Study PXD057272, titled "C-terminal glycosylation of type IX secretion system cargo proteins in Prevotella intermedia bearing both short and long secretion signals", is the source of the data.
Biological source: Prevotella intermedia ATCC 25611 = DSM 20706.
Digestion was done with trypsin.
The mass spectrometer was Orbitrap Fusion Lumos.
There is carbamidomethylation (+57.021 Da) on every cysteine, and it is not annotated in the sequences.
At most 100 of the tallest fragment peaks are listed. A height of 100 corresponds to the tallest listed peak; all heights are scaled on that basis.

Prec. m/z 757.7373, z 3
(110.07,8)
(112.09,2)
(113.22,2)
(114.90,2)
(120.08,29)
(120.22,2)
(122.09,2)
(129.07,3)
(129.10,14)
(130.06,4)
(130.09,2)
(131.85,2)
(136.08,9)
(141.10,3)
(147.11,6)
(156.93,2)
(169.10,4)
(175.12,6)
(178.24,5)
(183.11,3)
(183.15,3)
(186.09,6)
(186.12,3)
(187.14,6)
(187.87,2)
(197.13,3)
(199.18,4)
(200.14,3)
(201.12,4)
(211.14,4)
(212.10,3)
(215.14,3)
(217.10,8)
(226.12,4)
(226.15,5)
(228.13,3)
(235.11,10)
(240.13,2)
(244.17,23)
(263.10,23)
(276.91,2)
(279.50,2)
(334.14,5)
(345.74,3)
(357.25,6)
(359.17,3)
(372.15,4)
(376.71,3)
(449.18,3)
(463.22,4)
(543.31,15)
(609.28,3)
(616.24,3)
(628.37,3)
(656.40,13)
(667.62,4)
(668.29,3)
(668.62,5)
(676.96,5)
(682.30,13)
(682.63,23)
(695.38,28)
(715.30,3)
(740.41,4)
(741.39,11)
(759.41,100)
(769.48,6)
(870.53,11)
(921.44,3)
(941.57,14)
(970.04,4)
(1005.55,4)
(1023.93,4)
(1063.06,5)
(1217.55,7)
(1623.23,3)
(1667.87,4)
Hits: {"FDANANVENKNIATLIGELPK": 0.99}
Matched intensity: 36%; Backbone bonds with an ion: 11 of 20; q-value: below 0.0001; Measured neutral mass: 2270.190 Da
Peak annotations: 120.08: imm. F | 244.17: y(2) | 263.10: b(2) | 543.31: y(5) | 129.10: y(1)-H2O | 941.57: y(9) | 656.40: y(6) | 870.53: y(8) | 235.11: a(2) | 1217.55: b(11) | 357.25: y(3) | 147.11: y(1) | 769.48: y(7) | 226.15: y(2)-H2O | 334.14: b(3) | 372.15: internal DANA | 715.30: b(7)-NH3 | 616.24: b(6)-NH3 | 609.28: b(11)^2+ | 130.09: y(1)-NH3